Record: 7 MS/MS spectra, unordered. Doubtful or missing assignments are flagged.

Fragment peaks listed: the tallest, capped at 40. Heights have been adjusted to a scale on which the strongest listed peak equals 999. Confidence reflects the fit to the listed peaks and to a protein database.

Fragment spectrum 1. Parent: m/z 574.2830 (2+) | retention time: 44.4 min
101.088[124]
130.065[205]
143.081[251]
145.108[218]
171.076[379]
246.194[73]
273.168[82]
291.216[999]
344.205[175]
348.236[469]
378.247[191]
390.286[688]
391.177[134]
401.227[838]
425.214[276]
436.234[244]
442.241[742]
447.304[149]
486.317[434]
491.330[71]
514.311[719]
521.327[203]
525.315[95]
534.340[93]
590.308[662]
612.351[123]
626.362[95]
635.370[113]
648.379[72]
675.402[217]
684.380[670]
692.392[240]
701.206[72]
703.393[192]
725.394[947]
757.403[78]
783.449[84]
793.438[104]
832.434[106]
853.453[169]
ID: [iTRAQ4plex]-MDMTFSK[iTRAQ4plex]
ID confidence: strong
Matched peaks:
tag ion	145.108
y1	291.216
y2	378.247
b2	391.177
y3	525.315
y4	626.362
y5	757.403

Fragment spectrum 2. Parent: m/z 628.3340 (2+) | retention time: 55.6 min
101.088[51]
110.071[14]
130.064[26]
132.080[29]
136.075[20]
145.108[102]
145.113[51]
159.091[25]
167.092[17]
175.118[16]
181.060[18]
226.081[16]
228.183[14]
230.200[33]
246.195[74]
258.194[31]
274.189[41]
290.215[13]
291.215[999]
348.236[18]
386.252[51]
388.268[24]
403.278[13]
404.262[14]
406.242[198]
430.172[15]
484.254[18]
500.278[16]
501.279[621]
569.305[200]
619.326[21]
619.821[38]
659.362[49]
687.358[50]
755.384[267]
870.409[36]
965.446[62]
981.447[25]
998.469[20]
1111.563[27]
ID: [iTRAQ4plex]-IQDWYDK[iTRAQ4plex]
ID confidence: very strong
Matched peaks:
Imm-Y	136.075
tag ion	145.108
Imm-W	159.091
a1	230.200
b1	258.194
y1-NH3	274.189
y1	291.215
b2	386.252
y2	406.242
internal QDW	430.172
b3-NH3	484.254
b3	501.279
y3	569.305
p-H2O 2+	619.326
p-NH3 2+	619.821
a4	659.362
b4	687.358
y4	755.384
y5	870.409
b6	965.446
y6-NH3	981.447
y6	998.469

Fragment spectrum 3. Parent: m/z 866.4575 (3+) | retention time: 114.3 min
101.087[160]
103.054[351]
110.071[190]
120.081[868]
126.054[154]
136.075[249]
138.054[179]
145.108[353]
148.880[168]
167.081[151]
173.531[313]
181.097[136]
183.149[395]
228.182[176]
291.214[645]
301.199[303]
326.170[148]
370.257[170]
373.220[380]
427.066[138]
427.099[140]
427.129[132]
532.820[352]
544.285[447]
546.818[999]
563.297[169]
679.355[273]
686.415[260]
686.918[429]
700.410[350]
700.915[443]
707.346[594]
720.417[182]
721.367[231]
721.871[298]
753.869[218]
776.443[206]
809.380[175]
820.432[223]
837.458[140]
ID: [iTRAQ4plex]-LDGNYLK[iTRAQ4plex]PPIPLDLM[Oxidation]MC[Carbamidomethyl]FR
ID confidence: weak
Other possibilities: [iTRAQ4plex]-LDGNYLK[iTRAQ4plex]PPIPLDLMM[Oxidation]C[Carbamidomethyl]FR, very weak
Matched peaks (top candidate):
Imm-F	120.081
Imm-Y	136.075
tag ion	145.108
internal PLD	326.170
b2	373.220
b4	544.285
b7 2+	546.818
a5	679.355
b10 2+	700.410
b10 2+ isotope	700.915
b5	707.346
y6-CH4SO	809.380
b6	820.432

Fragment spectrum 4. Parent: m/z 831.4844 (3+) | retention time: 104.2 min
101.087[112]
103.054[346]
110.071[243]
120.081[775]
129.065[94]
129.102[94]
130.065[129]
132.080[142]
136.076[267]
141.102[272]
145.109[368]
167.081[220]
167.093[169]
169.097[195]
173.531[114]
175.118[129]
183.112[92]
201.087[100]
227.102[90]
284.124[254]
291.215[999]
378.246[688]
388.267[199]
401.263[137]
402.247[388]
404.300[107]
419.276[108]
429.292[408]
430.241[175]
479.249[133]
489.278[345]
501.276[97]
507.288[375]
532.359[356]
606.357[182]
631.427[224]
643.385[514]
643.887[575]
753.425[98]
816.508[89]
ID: [iTRAQ4plex]-IIVK[iTRAQ4plex]DLAEDLYDGQVLQK[iTRAQ4plex]
ID confidence: strong
Matched peaks:
Imm-Y	136.076
tag ion	145.109
y1	291.215
y2-H2O	401.263
y2-NH3	402.247
y2	419.276
b5 2+	429.292
y3	532.359
y4	631.427
b9 2+	643.385
b9 2+ isotope	643.887
y6	816.508

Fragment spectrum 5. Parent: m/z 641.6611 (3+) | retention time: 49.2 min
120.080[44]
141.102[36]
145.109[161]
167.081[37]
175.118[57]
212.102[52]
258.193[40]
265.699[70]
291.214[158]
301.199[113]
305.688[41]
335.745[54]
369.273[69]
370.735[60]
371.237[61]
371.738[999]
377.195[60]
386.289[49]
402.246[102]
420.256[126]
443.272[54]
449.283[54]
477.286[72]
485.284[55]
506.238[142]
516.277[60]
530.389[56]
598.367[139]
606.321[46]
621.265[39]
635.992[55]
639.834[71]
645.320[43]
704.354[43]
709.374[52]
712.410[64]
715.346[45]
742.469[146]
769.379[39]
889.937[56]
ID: [iTRAQ4plex]-LEEEGQSLK[iTRAQ4plex]DEMAR
ID confidence: very strong
Matched peaks:
tag ion	145.109
y1	175.118
b1	258.193
y3	377.195
y4	506.238
b3	516.277
y5	621.265
y10 2+	639.834
b4	645.320
y11 2+	704.354
b10 2+	709.374

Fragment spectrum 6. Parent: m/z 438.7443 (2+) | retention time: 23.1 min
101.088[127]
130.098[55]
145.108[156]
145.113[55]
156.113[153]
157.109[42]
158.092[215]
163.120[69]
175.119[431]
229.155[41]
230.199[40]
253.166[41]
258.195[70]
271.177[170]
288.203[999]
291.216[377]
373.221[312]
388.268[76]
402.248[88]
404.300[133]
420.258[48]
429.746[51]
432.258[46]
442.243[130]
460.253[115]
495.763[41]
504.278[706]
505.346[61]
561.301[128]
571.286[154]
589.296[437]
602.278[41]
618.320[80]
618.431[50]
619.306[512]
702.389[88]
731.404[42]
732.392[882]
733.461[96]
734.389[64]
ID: [iTRAQ4plex]-LC[Carbamidomethyl]GGGIR
ID confidence: strong
Matched peaks:
y1-H2O	157.109
y1-NH3	158.092
y1	175.119
a1	230.199
b1	258.195
y2-NH3	271.177
y2	288.203
y4	402.248
p-H2O 2+	429.746
y5-NH3	442.243
b5-H2O	571.286
b5	589.296
y6-NH3	602.278
y6	619.306
b6	702.389

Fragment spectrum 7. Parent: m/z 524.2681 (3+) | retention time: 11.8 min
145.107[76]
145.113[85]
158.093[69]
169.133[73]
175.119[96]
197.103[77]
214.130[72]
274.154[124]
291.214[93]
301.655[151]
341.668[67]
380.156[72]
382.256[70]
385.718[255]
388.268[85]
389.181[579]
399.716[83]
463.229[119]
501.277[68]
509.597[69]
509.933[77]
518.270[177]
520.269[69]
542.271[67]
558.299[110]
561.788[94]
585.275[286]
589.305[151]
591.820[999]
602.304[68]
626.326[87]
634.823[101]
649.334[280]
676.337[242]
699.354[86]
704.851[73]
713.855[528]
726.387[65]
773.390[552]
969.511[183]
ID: [iTRAQ4plex]-EDGRPVPSGTQQR
ID confidence: very strong
Matched peaks:
y1-NH3	158.093
y1	175.119
internal GR	214.130
b1	274.154
b4 2+	301.655
b5-NH3 2+	341.668
b2	389.181
b6 2+	399.716
p-H2O 3+	518.270
b9 2+	520.269
b10-H2O 2+	561.788
b4-NH3	585.275
y5	589.305
y11 2+	591.820
b4	602.304
b11 2+	634.823
y12 2+	649.334
y6	676.337
b5	699.354
y7	773.390
y9	969.511

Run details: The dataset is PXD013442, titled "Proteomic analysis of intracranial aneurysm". Species: Homo sapiens. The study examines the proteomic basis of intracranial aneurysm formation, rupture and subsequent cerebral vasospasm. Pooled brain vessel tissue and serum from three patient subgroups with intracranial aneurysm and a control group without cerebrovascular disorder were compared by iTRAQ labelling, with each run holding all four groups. Experimental condition: material: brain vessel tissue; groups in itraq mix: control and three intracranial aneurysm subgroups (pooled). Protease for the digest: trypsin. The fragmentation method was HCD, and the measurements were made on LTQ Orbitrap.